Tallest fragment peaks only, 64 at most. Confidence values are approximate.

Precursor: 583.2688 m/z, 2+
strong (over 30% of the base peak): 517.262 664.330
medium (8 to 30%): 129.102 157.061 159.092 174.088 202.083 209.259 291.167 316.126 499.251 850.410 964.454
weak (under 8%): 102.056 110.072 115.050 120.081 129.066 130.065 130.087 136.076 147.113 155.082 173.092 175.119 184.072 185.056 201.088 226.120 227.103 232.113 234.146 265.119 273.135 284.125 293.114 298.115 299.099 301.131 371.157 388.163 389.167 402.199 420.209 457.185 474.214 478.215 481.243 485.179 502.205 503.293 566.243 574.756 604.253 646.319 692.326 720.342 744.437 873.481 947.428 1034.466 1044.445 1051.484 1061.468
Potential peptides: {"NSNWFPEGSK": 0.99}
Molecular formula: C52H72N14O17
Precursor mass error: +2.6 ppm
Order not shown by the fragments: none
Assigned peaks: [(517.262, "y(5)"), (664.330, "y(6)"), (202.083, "b(2)"), (291.167, "y(3)"), (850.410, "y(7)"), (964.454, "y(8)"), (174.088, "a(2)"), (159.092, "Imm-W"), (499.251, "y(5)-H2O"), (316.126, "b(3)"), (129.102, "y(1)-H2O"), (147.113, "y(1)"), (120.081, "Imm-F"), (646.319, "y(6)-H2O"), (371.157, "int PEGS"), (273.135, "int NW-CO"), (502.205, "b(4)"), (420.209, "y(4)"), (299.099, "b(3)-NH3"), (185.056, "b(2)-NH3"), (284.125, "int PEG"), (301.131, "int NW"), (227.103, "int PE"), (184.072, "b(2)-H2O"), (130.087, "y(1)-NH3"), (102.056, "Imm-E"), (474.214, "y(8)-NH3++"), (947.428, "y(8)-NH3"), (234.146, "y(2)"), (402.199, "y(4)-H2O"), (574.756, "p-NH3++"), (1034.466, "y(9)-NH3"), (298.115, "b(3)-H2O"), (388.163, "int SNW"), (485.179, "b(4)-NH3"), (1051.484, "y(9)")]

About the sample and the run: organism=Homo sapiens. Frag. method: HCD.